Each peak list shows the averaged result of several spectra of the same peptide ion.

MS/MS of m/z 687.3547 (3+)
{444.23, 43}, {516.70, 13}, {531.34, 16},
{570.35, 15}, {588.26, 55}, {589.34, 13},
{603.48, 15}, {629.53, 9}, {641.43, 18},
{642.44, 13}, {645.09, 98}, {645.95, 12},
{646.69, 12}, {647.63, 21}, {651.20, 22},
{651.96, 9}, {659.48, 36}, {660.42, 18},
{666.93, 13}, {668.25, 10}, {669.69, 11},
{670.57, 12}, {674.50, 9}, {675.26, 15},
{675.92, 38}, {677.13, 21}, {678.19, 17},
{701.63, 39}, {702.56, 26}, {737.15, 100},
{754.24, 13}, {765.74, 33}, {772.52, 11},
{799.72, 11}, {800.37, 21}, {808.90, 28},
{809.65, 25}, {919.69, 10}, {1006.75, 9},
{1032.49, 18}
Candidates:
1. [iTRAQ8plex]-GIGAVGC[Carbamidomethyl]SPNALAGSPDGR	0.99
PTMs: an iTRAQ 8-plex tag on the N-terminus and carbamidomethylation on C7; Molecular formula: C78[13C]7H142N27[15N]O29S; Explained intensity: 60%; Bond coverage: 8 of 18; Protein match: GDSL esterase/lipase At1g29670 (At1g29670, Q9C7N4); Protein's organism: Arabidopsis thaliana; Stretches of unproven order: G1-A4, V5-C7, P9-A11, P16-R19
Fragment annotation:
{444.23, 43} "y4", {516.70, 13} "unassigned", {531.34, 16} "y5",
{570.35, 15} "y6-H2O", {588.26, 55} "y6", {589.34, 13} "y6 M+1",
{603.48, 15} "b4", {629.53, 9} "unassigned", {641.43, 18} "y7-H2O",
{642.44, 13} "unassigned", {645.09, 98} "b11^2", {645.95, 12} "unassigned",
{646.69, 12} "unassigned", {647.63, 21} "unassigned", {651.20, 22} "unassigned",
{651.96, 9} "unassigned", {659.48, 36} "y7", {660.42, 18} "y7 M+1",
{666.93, 13} "unassigned", {668.25, 10} "unassigned", {669.69, 11} "unassigned",
{670.57, 12} "unassigned", {674.50, 9} "unassigned", {675.26, 15} "unassigned",
{675.92, 38} "unassigned", {677.13, 21} "unassigned", {678.19, 17} "unassigned",
{701.63, 39} "b12^2", {702.56, 26} "unassigned", {737.15, 100} "b13^2",
{754.24, 13} "unassigned", {765.74, 33} "b14^2", {772.52, 11} "y8",
{799.72, 11} "unassigned", {800.37, 21} "unassigned", {808.90, 28} "b15^2",
{809.65, 25} "unassigned", {919.69, 10} "b7", {1006.75, 9} "b8",
{1032.49, 18} "unassigned"

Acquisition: The material is from Arabidopsis thaliana. Fragmented by CID. Fragments were measured at unit resolution, so match them within 0.5 m/z.